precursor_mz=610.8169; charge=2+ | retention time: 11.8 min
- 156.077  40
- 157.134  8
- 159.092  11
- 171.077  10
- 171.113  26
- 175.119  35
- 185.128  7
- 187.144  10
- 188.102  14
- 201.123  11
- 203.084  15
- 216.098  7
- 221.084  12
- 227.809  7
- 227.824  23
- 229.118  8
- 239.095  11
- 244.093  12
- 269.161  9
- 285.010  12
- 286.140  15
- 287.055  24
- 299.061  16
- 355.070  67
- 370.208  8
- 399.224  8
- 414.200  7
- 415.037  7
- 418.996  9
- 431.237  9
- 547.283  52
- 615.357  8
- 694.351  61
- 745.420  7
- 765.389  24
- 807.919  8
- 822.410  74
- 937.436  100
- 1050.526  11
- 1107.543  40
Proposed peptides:
- LGLDGAFGSLDR, firm
Monoisotopic mass: 1219.6197 Da; Share of listed intensity explained: 57%; Bond coverage: 8 of 11; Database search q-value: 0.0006; Measured neutral mass: 1219.619 Da
Fragment annotation:
- 156.077  40 "?"
- 157.134  8 "?"
- 159.092  11 "?"
- 171.077  10 "?"
- 171.113  26 "b2"
- 175.119  35 "y1"
- 185.128  7 "?"
- 187.144  10 "?"
- 188.102  14 "?"
- 201.123  11 "SL internal"
- 203.084  15 "?"
- 216.098  7 "?"
- 221.084  12 "?"
- 227.809  7 "?"
- 227.824  23 "?"
- 229.118  8 "LD internal"
- 239.095  11 "?"
- 244.093  12 "DGA internal"
- 269.161  9 "?"
- 285.010  12 "?"
- 286.140  15 "GLD internal"
- 287.055  24 "?"
- 299.061  16 "?"
- 355.070  67 "?"
- 370.208  8 "?"
- 399.224  8 "b4"
- 414.200  7 "?"
- 415.037  7 "?"
- 418.996  9 "?"
- 431.237  9 "?"
- 547.283  52 "y5"
- 615.357  8 "?"
- 694.351  61 "y6"
- 745.420  7 "?"
- 765.389  24 "y7"
- 807.919  8 "?"
- 822.410  74 "y8"
- 937.436  100 "y9"
- 1050.526  11 "y10"
- 1107.543  40 "y11"

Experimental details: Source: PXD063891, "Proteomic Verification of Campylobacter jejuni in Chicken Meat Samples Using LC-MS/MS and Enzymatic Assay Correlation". Bacterial colonies isolated from retail chicken meat, screened with a chromogenic hippuricase assay for Campylobacter jejuni, were analysed by shotgun proteomics to verify species identity. Isolates with both positive and negative enzymatic results were included. Recorded for this sample: material: bacterial colonies isolated from retail chicken meat; medium: selective agar, microaerobic, 37 °C; extract: whole-cell lysate, in-gel trypsin digest. Protein digestion was performed with trypsin. The measurements were made on Orbitrap Exploris 240.